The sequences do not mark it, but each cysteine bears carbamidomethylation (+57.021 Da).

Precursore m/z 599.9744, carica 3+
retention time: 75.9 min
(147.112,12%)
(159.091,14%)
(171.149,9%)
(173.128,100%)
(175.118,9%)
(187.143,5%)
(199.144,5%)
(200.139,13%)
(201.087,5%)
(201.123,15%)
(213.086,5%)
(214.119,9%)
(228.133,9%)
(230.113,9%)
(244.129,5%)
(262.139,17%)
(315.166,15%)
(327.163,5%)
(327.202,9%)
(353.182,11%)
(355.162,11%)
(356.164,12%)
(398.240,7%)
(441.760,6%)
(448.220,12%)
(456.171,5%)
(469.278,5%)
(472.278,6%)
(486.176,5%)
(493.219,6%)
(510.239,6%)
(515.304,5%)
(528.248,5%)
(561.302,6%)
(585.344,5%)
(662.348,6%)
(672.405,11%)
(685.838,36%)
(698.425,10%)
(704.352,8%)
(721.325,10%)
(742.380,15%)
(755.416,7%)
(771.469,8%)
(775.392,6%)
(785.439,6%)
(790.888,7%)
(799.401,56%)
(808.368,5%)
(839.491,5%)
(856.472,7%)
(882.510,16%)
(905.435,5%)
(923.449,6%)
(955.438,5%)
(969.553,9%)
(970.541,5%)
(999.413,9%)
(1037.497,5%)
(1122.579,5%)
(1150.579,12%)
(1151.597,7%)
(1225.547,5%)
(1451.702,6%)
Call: SINLPRPDNETLWDK
ID confidence: confident
Precursor error: -2.4 ppm
Matched intensity: 52%
Bonds covered: 9 of 14
Protein match: Phosphorylase b kinase regulatory subunit beta (PHKB, Q93100)
Organism: Homo sapiens
Order not fixed by the main ion series: S1-I2, P5-D8, N9-E10
Interpreted peaks: 147.11 = y1, 159.09 = W immonium, 173.13 = a2, 200.14 = internal IN-CO, 201.12 = b2, 213.09 = internal PD, 228.13 = internal IN, 244.13 = y2-H2O, 262.14 = y2, 315.17 = b3, 448.22 = y3, 456.17 = internal PDNE, 561.30 = y4, 662.35 = y5, 685.84 = y11^2+, 742.38 = y12^2+, 790.89 = y13-NH3^2+, 799.40 = y13^2+, 905.44 = y7

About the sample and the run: Sample species: Homo sapiens. Recorded for this sample: material: retinal pigment epithelium, organelle-enriched fraction; clinical group: no AMD (Minnesota Grading System stage 1). The enzyme used for digestion was trypsin. Acquisition instrument: Orbitrap Fusion Lumos.